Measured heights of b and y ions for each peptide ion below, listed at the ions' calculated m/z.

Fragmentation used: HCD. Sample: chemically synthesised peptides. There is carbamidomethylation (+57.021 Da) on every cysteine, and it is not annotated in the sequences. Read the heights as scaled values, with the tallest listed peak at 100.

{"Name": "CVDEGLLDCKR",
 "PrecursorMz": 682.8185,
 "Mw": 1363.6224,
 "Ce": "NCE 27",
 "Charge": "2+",
 "mz": [175.119,260.106,375.133,463.245,495.755,504.176,553.269,578.271,602.803,691.356,804.440,861.461,990.504,1105.531],
 "intensity": [33,42,36,23,14,12,34,30,16,42,16,60,32,100],
 "label": ["y1","b2","b3","y3","y8^2","b4","y9^2","y4","y10^2","y5","y6","y7","y8","y9"]}

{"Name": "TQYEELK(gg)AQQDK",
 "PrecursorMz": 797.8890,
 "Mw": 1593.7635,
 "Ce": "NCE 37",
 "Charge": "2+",
 "mz": [147.113,230.114,262.140,390.198,393.177,518.257,522.219,589.294,651.262,764.346,831.432,944.516,1073.559,1202.601,1365.664],
 "intensity": [9,100,16,15,14,22,4,71,3,1,40,21,21,17,24],
 "label": ["y1","b2","y2","y3","b3","y4","b4","y5","b5","b6","y6","y7","y8","y9","y10"]}

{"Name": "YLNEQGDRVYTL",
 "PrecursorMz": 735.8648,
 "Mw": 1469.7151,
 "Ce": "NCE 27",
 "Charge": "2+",
 "mz": [132.102,233.150,277.155,391.198,396.213,476.248,488.728,495.281,520.240,538.262,597.791,619.794,648.299,651.382,654.333,670.318,766.409,823.431,951.489,976.448,1075.517,1080.532,1194.575,1238.580,1307.659,1339.628],
 "intensity": [9,69,51,25,12,2,13,1,17,21,9,13,11,13,4,16,9,73,56,17,45,40,100,52,6,6],
 "label": ["y1","y2","b2","b3","y3","y8^2","b8^2","y4","b4","b9^2","y10^2","b10^2","b5","y5","y11^2","b11^2","y6","y7","y8","b8","b9","y9","y10","b10","y11","b11"]}

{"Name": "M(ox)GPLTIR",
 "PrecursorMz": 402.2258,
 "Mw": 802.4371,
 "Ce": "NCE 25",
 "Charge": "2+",
 "mz": [175.119,205.064,288.203,300.197,302.117,328.708,389.251,415.201,502.335,599.388,656.409],
 "intensity": [14,36,17,77,5,4,60,2,29,100,60],
 "label": ["y1","b2","y2","y5^2","b3","y6^2","y3","b4","y4","y5","y6"]}

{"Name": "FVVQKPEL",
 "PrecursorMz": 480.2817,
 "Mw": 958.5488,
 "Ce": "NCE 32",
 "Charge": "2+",
 "mz": [132.102,247.144,261.145,346.213,357.213,358.197,474.271,486.292,614.351,699.419,713.419,828.461],
 "intensity": [15,92,2,4,7,100,2,69,38,3,72,5],
 "label": ["y1","b2","y2","b3","y6^2","y3","b4","y4","y5","b6","y6","b7"]}

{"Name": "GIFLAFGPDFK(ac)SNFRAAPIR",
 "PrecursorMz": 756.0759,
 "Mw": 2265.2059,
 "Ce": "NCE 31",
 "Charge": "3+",
 "mz": [171.113,175.119,318.181,385.256,431.265,456.293,502.302,516.291,601.344,674.878,732.391,780.918,809.428,882.963,918.472,975.023,1048.557],
 "intensity": [6,7,24,4,4,3,5,2,3,33,3,49,94,100,70,21,8],
 "label": ["b2","y1","b3","y3","b4","y4","b5","y9^2","y10^2","y11^2","y12^2","y13^2","y14^2","y15^2","b9","y17^2","y18^2"]}

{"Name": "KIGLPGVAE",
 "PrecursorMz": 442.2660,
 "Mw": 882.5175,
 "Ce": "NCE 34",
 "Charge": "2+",
 "mz": [148.060,219.098,242.186,283.687,299.208,318.166,412.292,472.240,509.345,566.366,665.434,736.472],
 "intensity": [100,79,2,1,1,1,15,19,3,37,45,11],
 "label": ["y1","y2","b2","b6^2","b3","y3","b4","y5","b5","b6","b7","b8"]}

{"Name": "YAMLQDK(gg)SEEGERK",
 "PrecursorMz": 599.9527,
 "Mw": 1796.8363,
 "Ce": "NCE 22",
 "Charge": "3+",
 "mz": [235.108,303.214,366.148,417.701,479.232,489.278,538.770,590.769,596.284,607.291,618.321,660.313,716.855,722.318,782.375,817.894,834.395],
 "intensity": [27,1,7,1,3,2,4,2,8,1,2,22,39,1,100,33,1],
 "label": ["b2","y2","b3","y7^2","b4","y4","y8^2","b9^2","y9^2","b5","y5","y10^2","y11^2","b6","y12^2","y13^2","y7"]}